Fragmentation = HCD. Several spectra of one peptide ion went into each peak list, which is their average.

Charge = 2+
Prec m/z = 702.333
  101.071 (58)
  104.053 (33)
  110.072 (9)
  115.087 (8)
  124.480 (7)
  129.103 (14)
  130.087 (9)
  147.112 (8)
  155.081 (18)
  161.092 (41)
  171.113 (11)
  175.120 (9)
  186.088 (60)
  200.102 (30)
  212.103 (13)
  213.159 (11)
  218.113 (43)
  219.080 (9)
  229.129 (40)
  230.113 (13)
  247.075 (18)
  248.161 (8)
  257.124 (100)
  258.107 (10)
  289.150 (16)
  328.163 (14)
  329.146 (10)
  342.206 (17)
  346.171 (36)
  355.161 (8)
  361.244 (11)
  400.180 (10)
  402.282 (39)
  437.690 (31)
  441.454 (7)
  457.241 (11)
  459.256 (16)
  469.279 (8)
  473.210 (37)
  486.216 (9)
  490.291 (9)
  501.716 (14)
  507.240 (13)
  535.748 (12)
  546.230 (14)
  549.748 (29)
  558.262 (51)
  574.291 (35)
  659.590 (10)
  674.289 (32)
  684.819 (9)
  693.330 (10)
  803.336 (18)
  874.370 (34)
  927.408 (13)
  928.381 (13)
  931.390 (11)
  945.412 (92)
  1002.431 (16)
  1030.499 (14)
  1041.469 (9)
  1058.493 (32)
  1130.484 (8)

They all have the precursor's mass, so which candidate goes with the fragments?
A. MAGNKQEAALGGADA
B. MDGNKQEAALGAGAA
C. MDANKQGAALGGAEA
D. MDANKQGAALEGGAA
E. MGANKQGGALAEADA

B, namely MDGNKQEAALGAGAA.

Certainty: secure, 99%
Assigned peaks: imm(Q) = 101.071, imm(M) = 104.053, y2 = 161.092, internal-LG = 171.113, internal-GAG = 186.088, y3-H2O = 200.102, y3 = 218.113, a2 = 219.080, internal-QE-CO = 230.113, b2 = 247.075, internal-GAGA = 257.124, internal-QE = 258.107, y4 = 289.150, internal-QEA = 329.146, y5 = 346.171, internal-QEAA = 400.180, b8^2+ = 437.690, internal-KQEA = 457.241, y6 = 459.256, b9^2+ = 473.210, b5 = 546.230, b11-NH3^2+ = 549.748, b11^2+ = 558.262, b6 = 674.289, parent-H2O^2+ = 693.330, b7 = 803.336, b8 = 874.370, b9-NH3 = 928.381, b9 = 945.412, a10 = 1030.499, b10-NH3 = 1041.469, b10 = 1058.493